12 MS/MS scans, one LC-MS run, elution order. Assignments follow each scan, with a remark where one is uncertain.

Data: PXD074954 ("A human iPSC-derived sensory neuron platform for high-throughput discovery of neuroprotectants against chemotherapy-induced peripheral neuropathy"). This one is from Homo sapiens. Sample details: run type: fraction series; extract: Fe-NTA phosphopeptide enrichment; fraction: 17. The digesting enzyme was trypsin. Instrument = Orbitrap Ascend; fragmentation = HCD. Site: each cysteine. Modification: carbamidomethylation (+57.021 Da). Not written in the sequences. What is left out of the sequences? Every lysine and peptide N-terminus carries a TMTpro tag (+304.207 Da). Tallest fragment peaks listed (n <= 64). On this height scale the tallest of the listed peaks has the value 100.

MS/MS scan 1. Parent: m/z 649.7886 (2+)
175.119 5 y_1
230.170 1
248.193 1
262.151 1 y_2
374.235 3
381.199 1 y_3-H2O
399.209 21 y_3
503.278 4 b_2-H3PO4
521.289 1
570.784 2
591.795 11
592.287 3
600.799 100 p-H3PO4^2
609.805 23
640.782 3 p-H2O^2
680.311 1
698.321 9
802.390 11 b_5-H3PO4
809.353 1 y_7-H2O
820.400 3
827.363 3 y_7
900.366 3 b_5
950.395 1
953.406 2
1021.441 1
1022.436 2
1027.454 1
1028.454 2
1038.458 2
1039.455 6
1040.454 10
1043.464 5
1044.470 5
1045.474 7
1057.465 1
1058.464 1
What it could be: {"S[+79.9663]EPSDHSR": "98%"}
Mods: phosphorylation on S1
Explained intensity: 59%
Cleavages seen: 4 of 7
Order not fixed by the main ion series: E2-D5

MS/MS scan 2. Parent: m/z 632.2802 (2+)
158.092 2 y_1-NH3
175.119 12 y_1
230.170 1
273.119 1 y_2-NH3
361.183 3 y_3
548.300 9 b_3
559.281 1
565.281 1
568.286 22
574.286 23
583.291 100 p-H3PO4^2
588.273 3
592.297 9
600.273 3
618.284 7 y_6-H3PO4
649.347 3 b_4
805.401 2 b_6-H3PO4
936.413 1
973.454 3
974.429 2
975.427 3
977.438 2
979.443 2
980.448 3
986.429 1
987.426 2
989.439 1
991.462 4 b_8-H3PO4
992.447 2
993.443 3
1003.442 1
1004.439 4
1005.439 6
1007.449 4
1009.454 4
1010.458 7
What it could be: {"GADTS[+79.9663]SADR": "55%", "GADTSS[+79.9663]ADR": "40%"}

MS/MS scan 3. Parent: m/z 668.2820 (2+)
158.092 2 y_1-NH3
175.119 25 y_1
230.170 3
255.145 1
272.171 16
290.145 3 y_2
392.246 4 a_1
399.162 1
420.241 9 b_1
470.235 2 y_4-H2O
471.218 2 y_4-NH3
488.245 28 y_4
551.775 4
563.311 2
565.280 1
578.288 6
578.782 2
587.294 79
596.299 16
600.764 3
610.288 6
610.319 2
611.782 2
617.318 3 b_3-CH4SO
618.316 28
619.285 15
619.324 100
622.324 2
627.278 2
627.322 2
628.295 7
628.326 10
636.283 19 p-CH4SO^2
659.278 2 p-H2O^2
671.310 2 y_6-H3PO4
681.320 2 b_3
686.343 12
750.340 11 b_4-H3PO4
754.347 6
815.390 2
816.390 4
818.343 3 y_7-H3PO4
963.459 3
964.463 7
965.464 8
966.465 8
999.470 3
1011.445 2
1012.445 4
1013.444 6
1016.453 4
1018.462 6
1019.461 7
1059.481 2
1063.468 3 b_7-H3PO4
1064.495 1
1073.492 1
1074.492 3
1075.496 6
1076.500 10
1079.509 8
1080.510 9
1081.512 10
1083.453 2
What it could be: {"DM[+15.9949]NS[+79.9663]PTDR": "99%"}
Mods: oxidation on M2 and phosphorylation on S4
Explained intensity: 21%
Cleavages seen: 5 of 7
Order not fixed by the main ion series: M2-N3, P5-T6

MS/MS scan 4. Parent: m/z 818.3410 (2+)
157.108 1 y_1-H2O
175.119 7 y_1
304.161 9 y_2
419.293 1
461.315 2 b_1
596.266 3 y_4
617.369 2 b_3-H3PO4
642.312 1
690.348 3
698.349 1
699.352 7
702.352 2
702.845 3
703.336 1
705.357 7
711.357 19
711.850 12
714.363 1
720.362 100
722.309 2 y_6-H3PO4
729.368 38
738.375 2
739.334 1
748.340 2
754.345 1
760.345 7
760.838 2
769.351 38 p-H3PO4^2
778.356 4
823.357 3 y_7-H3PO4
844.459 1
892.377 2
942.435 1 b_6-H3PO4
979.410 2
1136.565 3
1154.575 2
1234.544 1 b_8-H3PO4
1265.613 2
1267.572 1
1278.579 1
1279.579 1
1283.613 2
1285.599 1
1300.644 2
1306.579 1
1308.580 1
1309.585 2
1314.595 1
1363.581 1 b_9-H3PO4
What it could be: {"RSS[+79.9663]TGS[+79.9663]YEER": "45%", "RS[+79.9663]STGS[+79.9663]YEER": "45%"}

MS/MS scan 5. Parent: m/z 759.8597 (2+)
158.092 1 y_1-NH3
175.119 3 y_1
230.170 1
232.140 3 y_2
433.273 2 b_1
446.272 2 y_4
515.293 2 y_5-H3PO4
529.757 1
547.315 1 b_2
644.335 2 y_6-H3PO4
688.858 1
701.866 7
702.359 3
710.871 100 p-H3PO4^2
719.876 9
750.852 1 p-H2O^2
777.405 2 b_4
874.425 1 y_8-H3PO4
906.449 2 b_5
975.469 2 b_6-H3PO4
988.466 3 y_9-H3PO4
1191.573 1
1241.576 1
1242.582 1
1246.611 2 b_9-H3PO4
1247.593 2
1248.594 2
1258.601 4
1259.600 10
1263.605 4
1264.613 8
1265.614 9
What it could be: {"QNTEES[+79.9663]TIGR": "98%"}
Mods: phosphorylation on S6
Explained intensity: 66%
Cleavages seen: 7 of 9
Order not fixed by the main ion series: T3-E4, T7-I8

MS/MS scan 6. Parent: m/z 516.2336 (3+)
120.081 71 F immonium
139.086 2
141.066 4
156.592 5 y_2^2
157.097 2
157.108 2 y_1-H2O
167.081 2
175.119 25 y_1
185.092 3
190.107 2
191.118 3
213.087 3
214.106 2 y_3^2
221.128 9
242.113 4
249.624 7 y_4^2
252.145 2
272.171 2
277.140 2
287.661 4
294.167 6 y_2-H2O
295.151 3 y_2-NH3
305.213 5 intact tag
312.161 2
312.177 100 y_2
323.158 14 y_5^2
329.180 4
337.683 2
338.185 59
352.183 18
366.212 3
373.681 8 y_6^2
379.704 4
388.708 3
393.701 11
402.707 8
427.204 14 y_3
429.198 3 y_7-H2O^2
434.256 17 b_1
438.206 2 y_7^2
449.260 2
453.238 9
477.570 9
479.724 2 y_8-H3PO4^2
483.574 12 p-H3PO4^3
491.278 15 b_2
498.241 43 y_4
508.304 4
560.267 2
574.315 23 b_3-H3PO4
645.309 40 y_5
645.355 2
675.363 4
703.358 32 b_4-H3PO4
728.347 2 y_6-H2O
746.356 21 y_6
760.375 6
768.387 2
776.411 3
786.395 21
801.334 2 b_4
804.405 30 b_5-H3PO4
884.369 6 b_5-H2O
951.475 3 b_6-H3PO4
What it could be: {"EGT[+79.9663]ETFADHR": "99%"}
Mods: phosphorylation on T3
Explained intensity: 70%
Cleavages seen: 9 of 9
Order not fixed by the main ion series: none

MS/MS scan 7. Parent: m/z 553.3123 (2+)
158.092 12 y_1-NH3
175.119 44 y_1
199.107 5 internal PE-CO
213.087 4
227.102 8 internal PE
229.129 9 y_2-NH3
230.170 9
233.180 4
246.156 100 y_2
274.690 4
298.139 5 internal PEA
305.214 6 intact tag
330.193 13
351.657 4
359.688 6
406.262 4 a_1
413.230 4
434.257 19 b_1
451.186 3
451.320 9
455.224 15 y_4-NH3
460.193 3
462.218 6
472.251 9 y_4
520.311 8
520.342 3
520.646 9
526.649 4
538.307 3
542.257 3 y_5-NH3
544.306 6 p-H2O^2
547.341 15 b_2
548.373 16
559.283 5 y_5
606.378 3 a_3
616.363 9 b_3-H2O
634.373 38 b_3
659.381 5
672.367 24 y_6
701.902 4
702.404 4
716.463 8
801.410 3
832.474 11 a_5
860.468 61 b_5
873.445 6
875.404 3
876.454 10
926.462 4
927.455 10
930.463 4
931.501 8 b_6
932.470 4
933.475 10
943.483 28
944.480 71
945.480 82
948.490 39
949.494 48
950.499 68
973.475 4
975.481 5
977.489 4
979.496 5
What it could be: {"ELSPEAR": "98%"}
Mods: only the fixed ones
Explained intensity: 44%
Cleavages seen: 5 of 6
Order not fixed by the main ion series: P4-E5

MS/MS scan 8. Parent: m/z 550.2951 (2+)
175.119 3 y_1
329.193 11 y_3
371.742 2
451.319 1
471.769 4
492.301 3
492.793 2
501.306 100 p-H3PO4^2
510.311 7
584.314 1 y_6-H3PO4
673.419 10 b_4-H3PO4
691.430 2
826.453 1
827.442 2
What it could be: {"LVSS[+79.9663]PGR": "85%", "LVS[+79.9663]SPGR": "15%"}
Mods: phosphorylation on S4
Explained intensity: 83%
Cleavages seen: 2 of 6
Order not fixed by the main ion series: L1-S4, P5-G6

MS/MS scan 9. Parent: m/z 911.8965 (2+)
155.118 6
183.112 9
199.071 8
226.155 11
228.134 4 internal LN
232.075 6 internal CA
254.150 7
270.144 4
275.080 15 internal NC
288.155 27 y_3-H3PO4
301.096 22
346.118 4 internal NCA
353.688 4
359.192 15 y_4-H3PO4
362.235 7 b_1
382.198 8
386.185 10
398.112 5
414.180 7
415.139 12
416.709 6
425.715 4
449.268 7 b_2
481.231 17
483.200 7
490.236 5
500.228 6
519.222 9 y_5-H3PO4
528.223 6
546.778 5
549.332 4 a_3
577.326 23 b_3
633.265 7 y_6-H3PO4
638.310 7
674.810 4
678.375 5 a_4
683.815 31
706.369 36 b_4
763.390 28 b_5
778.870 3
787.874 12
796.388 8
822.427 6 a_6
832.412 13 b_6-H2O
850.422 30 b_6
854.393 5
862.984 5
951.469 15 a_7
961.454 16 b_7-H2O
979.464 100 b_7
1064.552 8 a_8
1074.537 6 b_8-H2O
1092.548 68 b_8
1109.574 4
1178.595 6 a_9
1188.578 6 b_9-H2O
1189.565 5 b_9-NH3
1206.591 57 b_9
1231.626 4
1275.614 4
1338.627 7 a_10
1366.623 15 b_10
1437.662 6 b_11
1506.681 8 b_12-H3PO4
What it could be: {"GSQEGSELNCAS[+79.9663]LS": "80%", "GSQEGSELNCASLS[+79.9663]": "20%"}

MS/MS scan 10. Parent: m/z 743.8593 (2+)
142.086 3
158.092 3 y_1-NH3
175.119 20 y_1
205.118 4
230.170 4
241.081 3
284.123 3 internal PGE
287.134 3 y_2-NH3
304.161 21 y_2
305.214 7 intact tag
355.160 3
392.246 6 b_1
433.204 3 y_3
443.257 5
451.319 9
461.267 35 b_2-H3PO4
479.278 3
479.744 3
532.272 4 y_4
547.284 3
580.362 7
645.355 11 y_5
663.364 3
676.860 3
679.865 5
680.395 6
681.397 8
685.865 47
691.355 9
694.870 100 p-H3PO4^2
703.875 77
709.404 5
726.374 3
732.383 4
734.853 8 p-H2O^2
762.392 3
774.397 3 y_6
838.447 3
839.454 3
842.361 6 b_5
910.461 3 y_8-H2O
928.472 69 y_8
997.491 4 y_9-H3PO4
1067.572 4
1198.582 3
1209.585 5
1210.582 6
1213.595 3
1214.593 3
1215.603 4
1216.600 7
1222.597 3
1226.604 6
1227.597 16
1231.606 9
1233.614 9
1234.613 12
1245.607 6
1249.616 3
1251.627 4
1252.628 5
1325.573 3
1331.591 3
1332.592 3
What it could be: {"SS[+79.9663]PGEIVEER": "99%"}
Mods: phosphorylation on S2
Explained intensity: 47%
Cleavages seen: 8 of 9
Order not fixed by the main ion series: P3-G4

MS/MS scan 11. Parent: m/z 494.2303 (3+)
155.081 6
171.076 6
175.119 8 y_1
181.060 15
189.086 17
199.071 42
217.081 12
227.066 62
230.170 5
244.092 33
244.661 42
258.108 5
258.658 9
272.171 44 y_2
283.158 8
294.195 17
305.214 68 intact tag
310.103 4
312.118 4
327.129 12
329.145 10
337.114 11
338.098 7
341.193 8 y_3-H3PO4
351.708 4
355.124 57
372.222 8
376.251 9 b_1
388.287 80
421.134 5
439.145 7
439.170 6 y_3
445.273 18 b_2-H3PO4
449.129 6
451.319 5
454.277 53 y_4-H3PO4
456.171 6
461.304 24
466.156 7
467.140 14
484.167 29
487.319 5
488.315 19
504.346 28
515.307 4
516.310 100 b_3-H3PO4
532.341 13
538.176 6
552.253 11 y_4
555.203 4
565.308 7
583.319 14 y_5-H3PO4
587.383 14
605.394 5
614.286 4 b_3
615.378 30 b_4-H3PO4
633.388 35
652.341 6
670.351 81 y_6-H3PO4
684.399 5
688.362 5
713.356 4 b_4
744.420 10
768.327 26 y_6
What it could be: {"AS[+79.9663]AVSELS[+79.9663]PR": "99%"}
Mods: phosphorylation on S2 and phosphorylation on S8
Explained intensity: 39%
Cleavages seen: 7 of 9
Order not fixed by the main ion series: S2-A3, S5-E6

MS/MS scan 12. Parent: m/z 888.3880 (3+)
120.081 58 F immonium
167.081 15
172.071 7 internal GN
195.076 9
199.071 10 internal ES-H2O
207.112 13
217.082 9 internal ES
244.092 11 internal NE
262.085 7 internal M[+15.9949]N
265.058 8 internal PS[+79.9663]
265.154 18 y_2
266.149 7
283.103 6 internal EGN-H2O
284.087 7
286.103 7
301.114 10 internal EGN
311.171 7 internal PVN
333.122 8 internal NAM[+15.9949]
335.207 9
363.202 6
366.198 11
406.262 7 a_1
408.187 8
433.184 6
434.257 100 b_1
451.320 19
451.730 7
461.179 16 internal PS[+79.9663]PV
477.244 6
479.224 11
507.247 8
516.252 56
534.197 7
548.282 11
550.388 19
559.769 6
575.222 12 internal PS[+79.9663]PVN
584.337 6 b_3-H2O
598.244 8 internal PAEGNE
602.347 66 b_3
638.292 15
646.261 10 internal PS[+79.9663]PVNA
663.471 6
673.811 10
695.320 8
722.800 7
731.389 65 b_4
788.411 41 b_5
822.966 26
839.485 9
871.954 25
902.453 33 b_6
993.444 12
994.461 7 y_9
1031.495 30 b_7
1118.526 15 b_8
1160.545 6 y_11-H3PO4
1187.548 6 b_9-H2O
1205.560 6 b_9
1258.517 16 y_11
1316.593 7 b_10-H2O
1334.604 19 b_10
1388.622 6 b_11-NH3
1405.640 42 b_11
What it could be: {"EPAEGNESSEAPS[+79.9663]PVNAM[+15.9949]NSFV": "90%", "EPAEGNESSEAPSPVNAM[+15.9949]NS[+79.9663]FV": "5%"}
Mods: phosphorylation on S13 and oxidation on M18
Explained intensity: 65%
Cleavages seen: 12 of 21
Order not fixed by the main ion series: P2-A3, P12-S13, P14-S20, F21-V22